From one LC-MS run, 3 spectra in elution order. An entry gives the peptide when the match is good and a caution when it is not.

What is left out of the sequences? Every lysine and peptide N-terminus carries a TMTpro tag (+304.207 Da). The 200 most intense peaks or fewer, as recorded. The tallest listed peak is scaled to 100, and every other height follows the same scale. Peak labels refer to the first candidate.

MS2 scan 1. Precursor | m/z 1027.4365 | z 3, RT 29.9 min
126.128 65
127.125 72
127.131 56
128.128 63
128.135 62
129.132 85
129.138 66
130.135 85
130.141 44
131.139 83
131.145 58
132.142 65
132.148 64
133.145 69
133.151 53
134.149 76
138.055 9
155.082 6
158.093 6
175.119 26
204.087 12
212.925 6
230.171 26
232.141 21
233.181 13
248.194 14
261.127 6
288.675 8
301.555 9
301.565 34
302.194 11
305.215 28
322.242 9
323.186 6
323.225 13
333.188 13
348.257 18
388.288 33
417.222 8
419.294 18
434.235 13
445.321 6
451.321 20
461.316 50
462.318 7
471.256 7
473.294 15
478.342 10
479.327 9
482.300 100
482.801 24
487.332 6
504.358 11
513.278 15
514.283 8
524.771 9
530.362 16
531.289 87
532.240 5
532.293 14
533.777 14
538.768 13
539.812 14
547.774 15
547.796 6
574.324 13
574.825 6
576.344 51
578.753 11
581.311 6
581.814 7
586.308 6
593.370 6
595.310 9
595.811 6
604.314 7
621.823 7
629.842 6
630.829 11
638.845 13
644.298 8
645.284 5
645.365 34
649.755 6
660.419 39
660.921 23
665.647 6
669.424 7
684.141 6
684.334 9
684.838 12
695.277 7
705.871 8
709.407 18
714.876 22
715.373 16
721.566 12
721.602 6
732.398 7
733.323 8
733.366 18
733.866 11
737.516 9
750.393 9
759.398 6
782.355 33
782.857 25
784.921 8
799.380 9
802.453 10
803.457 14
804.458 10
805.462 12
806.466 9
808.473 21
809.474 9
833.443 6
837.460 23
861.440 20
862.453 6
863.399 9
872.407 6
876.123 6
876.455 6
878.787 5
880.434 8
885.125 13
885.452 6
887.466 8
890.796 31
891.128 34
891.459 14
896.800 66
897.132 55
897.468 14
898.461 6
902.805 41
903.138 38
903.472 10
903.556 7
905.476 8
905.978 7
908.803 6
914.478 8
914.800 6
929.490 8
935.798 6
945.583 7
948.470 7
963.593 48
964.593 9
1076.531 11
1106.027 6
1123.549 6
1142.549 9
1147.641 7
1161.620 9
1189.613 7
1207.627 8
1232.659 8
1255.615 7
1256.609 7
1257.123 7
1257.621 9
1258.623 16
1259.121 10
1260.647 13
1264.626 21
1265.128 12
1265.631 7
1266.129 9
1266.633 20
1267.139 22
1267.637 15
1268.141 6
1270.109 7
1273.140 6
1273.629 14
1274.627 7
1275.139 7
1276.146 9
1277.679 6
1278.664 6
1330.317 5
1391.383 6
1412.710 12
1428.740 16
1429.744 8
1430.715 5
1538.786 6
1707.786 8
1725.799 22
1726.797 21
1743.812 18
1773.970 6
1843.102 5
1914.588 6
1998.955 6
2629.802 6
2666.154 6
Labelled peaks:
- 175.119: y1
- 232.141: y2
- 333.188: y3
- 434.235: y4
- 531.289: y5
- 963.593: y6
- 482.300: y6^2+
- 539.812: y7^2+
- 461.316: b1
- 576.344: b2
- 288.675: b2^2+
- 644.298: b8^2+
- 158.093: y1-17
- 513.278: y5-18
- 945.583: y6-18
- 473.294: y6-18^2+
- 1147.641: y8-98
- 574.324: y8-98^2+
- 638.845: y9-98^2+
- 645.365: b3-98
- 323.186: b3-98^2+
- 732.398: b4-98
- 861.440: b5-98
- 948.470: b6-98
- 1076.531: b7-98
- 538.768: b7-98^2+
- 578.753: b7-18^2+
- 1189.613: b8-98
- 595.310: b8-98^2+
- 1260.647: b9-98
- 630.829: b9-98^2+
- 305.215: cleaved tag
- 126.128: reporter ion
- 127.125: reporter ion
- 127.131: reporter ion
- 128.128: reporter ion
- 128.135: reporter ion
- 129.132: reporter ion
- 129.138: reporter ion
- 130.135: reporter ion
- 130.141: reporter ion
- 131.139: reporter ion
- 131.145: reporter ion
- 132.142: reporter ion
- 132.148: reporter ion
- 133.145: reporter ion
- 133.151: reporter ion
- 134.149: reporter ion
- 462.318: b1 isotope
- 482.801: y6^2+ isotope
- 514.283: y5-18 isotope
- 532.293: y5 isotope
- 574.825: y8-98^2+ isotope
- 595.811: b8-98^2+ isotope
- 964.593: y6 isotope
Call: RDS(ph)SESQLAS(ph)T(ph)ES(ph)DKPTTGR
ID confidence: 0.40
Lower-ranked matches: RDSS(ph)ESQLAS(ph)T(ph)ES(ph)DKPTTGR, 0.40; RDSSES(ph)QLAS(ph)T(ph)ES(ph)DKPTTGR, 0.15
The fragments leave the site open.

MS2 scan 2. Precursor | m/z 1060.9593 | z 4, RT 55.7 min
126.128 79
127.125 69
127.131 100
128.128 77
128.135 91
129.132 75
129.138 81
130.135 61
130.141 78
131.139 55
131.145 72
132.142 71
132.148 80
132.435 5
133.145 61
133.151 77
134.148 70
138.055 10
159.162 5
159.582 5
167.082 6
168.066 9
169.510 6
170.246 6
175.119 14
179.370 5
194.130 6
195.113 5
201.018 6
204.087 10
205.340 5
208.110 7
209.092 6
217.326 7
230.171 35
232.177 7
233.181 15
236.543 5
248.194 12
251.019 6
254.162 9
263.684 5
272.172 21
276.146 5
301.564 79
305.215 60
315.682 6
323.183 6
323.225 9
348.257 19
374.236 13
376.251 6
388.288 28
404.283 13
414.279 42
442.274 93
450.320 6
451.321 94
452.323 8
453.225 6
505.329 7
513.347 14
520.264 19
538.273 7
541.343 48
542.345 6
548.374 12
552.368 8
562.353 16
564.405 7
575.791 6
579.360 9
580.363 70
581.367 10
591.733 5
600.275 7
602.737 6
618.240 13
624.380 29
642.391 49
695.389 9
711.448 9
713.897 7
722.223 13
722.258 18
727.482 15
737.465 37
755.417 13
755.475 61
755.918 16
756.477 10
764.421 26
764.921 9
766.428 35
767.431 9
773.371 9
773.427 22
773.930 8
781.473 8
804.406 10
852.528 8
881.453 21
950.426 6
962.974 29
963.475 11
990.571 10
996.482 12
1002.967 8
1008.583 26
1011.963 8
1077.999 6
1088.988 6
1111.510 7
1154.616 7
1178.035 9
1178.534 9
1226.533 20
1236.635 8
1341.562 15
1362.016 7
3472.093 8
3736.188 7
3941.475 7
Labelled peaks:
- 451.321: y1
- 580.363: y2
- 695.389: y3
- 766.428: y4
- 881.453: y5
- 996.482: y6
- 1111.510: y7
- 1226.533: y8
- 1341.562: y9
- 442.274: b1
- 541.343: b2
- 642.391: b3
- 755.475: b4
- 852.528: b5
- 562.353: y2-18
- 624.380: b3-18
- 737.465: b4-18
- 1008.583: b7-98
- 414.279: a1
- 513.347: a2
- 727.482: a4
- 254.162: int. PR
- 305.215: cleaved tag
- 126.128: reporter ion
- 127.125: reporter ion
- 127.131: reporter ion
- 128.128: reporter ion
- 128.135: reporter ion
- 129.132: reporter ion
- 129.138: reporter ion
- 130.135: reporter ion
- 130.141: reporter ion
- 131.139: reporter ion
- 131.145: reporter ion
- 132.142: reporter ion
- 132.148: reporter ion
- 133.145: reporter ion
- 133.151: reporter ion
- 134.148: reporter ion
- 452.323: y1 isotope
- 542.345: b2 isotope
- 581.367: y2 isotope
- 756.477: b4 isotope
- 767.431: y4 isotope
Call: HVTLPSS(ph)PRS(ph)NT(ph)PM(ox)GDKDDDDDDDADEK
ID confidence: 0.75
Lower-ranked matches: HVTLPS(ph)SPRS(ph)NT(ph)PM(ox)GDKDDDDDDDADEK, 0.10; other, 0.15
The fragments leave the site open.

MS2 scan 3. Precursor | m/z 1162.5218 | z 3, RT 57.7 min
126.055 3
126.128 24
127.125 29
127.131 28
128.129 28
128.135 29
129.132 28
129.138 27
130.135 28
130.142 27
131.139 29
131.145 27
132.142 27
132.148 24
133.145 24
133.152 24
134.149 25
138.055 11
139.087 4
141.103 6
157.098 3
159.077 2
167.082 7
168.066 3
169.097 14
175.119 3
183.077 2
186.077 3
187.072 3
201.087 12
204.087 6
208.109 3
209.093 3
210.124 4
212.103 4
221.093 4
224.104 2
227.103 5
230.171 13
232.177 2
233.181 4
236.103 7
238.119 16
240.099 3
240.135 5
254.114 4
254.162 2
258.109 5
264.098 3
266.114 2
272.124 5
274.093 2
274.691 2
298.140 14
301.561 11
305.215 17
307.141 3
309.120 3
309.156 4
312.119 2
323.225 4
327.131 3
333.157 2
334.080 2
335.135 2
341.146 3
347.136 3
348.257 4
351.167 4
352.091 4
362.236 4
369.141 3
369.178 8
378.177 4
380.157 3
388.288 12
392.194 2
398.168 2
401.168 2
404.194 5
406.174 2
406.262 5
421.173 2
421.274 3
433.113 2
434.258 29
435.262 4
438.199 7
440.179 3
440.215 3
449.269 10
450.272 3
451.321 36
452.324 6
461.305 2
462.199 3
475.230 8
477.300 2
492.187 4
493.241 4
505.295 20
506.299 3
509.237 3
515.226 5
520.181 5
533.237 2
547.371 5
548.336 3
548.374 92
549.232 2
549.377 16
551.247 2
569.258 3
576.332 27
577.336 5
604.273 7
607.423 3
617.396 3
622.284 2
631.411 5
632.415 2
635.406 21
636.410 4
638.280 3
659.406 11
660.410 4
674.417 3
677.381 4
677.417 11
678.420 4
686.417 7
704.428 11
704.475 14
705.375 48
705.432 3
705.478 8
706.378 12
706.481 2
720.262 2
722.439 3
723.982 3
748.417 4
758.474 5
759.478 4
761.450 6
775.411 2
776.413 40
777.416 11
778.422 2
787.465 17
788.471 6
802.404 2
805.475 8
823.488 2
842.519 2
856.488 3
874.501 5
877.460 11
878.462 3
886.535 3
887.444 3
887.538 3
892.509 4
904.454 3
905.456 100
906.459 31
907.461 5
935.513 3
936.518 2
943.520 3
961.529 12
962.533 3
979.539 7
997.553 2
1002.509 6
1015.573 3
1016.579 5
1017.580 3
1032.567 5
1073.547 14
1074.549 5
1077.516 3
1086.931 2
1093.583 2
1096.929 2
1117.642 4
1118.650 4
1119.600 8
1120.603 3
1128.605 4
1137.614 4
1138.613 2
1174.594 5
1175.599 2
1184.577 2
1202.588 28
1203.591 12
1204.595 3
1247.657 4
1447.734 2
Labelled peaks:
- 451.321: y1
- 548.374: y2
- 274.691: y2^2+
- 635.406: y3
- 802.404: y4
- 1077.516: y7
- 434.258: b1
- 505.295: b2
- 576.332: b3
- 705.375: b4
- 776.413: b5
- 905.456: b6
- 1002.509: b7
- 1073.547: b8
- 1202.588: b9
- 617.396: y3-18
- 704.428: y4-98
- 805.475: y5-98
- 892.509: y6-98
- 979.539: y7-98
- 1137.614: y9-98
- 887.444: b6-18
- 1184.577: b9-18
- 406.262: a1
- 477.300: a2
- 548.336: a3
- 677.381: a4
- 748.417: a5
- 877.460: a6
- 1174.594: a9
- 141.103: int. PA-28
- 159.077: int. AS
- 169.097: int. PA
- 183.077: int. AE-18
- 187.072: int. EG
- 201.087: int. AE
- 209.093: int. EP-18
- 227.103: int. EP
- 240.099: int. AEG-18
- 240.135: int. PAA
- 254.114: int. AAE-18
- 258.109: int. AEG
- 272.124: int. AAE
- 298.140: int. AEP
- 334.080: int. PSS(ph)-18
- 352.091: int. PSS(ph)
- 369.178: int. AEPA
- 401.168: int. AEAE
- 440.215: int. PAAEA
- 520.181: int. PSS(ph)PA
- 569.258: int. PAAEAE
- 305.215: cleaved tag
- 126.128: reporter ion
- 127.125: reporter ion
- 127.131: reporter ion
- 128.129: reporter ion
- 128.135: reporter ion
- 129.132: reporter ion
- 129.138: reporter ion
- 130.135: reporter ion
- 130.142: reporter ion
- 131.139: reporter ion
- 131.145: reporter ion
- 132.142: reporter ion
- 132.148: reporter ion
- 133.145: reporter ion
- 133.152: reporter ion
- 134.149: reporter ion
- 435.262: b1 isotope
- 452.324: y1 isotope
- 506.299: b2 isotope
- 549.377: y2 isotope
- 577.336: b3 isotope
- 636.410: y3 isotope
- 705.432: y4-98 isotope
- 706.378: b4 isotope
- 777.416: b5 isotope
- 778.422: b5 2nd isotope
- 878.462: a6 isotope
- 906.459: b6 isotope
- 907.461: b6 2nd isotope
- 1074.549: b8 isotope
- 1138.613: y9-98 isotope
- 1175.599: a9 isotope
- 1203.591: b9 isotope
- 1204.595: b9 2nd isotope
Call: EAAEAEPAEPSS(ph)PAAEAEGASASSTS(ph)SPK isolated at M+1
ID confidence: 0.65
Lower-ranked matches: EAAEAEPAEPS(ph)SPAAEAEGASASSTS(ph)SPK isolated at M+1, 0.15; EAAEAEPAEPSS(ph)PAAEAEGASASST(ph)SSPK isolated at M+1, 0.05
The fragments leave the site open.

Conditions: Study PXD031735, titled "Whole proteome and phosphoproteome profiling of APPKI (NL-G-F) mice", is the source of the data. The sample was taken from Mus musculus. Experimental condition: material: brain. Proteins were proteolysed with trypsin. Spectra were acquired by HCD fragmentation; the instrument was Q Exactive HF.